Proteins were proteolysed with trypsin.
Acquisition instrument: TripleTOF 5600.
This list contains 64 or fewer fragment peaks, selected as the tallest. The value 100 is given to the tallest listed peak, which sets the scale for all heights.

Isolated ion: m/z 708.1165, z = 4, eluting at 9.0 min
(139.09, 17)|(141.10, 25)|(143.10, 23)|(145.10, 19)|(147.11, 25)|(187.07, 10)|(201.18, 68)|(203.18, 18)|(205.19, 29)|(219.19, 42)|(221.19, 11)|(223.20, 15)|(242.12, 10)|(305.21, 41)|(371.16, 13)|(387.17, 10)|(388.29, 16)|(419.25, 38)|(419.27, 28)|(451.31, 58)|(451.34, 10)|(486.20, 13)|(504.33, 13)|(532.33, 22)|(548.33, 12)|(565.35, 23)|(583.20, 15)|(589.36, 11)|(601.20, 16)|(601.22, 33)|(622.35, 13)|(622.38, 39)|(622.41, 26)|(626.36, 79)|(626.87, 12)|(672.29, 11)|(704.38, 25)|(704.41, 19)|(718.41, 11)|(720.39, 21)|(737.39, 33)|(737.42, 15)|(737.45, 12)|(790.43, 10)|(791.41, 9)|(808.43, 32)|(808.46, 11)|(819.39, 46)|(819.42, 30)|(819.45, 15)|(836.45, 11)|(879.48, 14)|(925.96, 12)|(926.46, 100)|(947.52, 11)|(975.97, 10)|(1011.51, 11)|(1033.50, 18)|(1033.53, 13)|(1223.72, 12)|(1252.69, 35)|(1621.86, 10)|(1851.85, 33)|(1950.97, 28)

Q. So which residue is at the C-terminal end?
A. Lysine [K].

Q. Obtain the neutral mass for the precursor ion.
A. 2828.437 Da, from (m/z − 1.00728) × 4.

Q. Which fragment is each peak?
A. 451.31 y1 +K[+304.2054], 565.35 y2 +N, 622.38 y3 +G, 737.42 y4 +D, 808.46 y5 +A, 879.48 y6 +A, 419.25 b1 +[+304.2054]-N, 532.33 b2 +L, 589.36 b3 +G, 704.38 b4 +D, 819.42 b5 +D, 626.36 b6^2 +K[+304.2054], 718.41 b8^2 +PS, 1621.86 b10 +GE, 926.46 b12^2 +DD, 1950.97 b13 +V, 1011.51 b14^2 +A, 548.33 y2-17, 720.39 y4-17, 790.43 y5-18, 791.41 y5-17, 305.21 whole tag

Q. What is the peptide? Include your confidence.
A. [+304.2054]-NLGDDK[+304.2054]PSGEDDVAADGNK[+304.2054]
Assignment confidence: 99%

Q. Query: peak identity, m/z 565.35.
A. Peak m/z 565.35 -> y2: the last 2 residues (NK), charge 1+.

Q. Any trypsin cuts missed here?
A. Missed sites: 0.

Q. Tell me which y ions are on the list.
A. y1, y2, y3, y4, y5 and y6.

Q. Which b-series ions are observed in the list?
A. b1, b2, b3, b4, b5, b6, b8, b10, b12, b13 and b14.